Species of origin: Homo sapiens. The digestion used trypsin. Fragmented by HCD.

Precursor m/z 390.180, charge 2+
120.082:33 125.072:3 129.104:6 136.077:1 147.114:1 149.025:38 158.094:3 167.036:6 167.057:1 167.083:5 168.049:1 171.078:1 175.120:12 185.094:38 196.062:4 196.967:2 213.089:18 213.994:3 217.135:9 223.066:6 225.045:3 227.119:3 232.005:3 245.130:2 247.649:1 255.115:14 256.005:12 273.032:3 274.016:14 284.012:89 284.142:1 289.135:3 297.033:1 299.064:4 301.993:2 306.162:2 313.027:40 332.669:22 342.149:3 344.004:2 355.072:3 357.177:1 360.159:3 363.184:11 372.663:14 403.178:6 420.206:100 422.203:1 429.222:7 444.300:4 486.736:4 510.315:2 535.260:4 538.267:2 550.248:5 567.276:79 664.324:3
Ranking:
1. DPFGGMR (almost certain)
PTMs: none | Calculated mass: 778.3432 Da | Share of listed intensity explained: 53% | Backbone bonds with an ion: 6 of 6 | Source protein: AT-rich interactive domain-containing protein 1B (ARID1B, Q8NFD5) | Residues: 1350-1356 | Stretches of unproven order: none
Peaks accounted for: y1 (175.120) | y2 (306.162) | y3 (363.184) | y4 (420.206) | y5 (567.276) | y5++ (284.142) | y6 (664.324) | y6++ (332.669) | b2 (213.089) | b3 (360.159) | y1-NH3 (158.094) | y2-NH3 (289.135) | y4-NH3 (403.178) | y5-NH3 (550.248) | b3-H2O (342.149) | a2 (185.094) | int(PF-CO) (217.135) | int(PF) (245.130) | immonium F (120.082)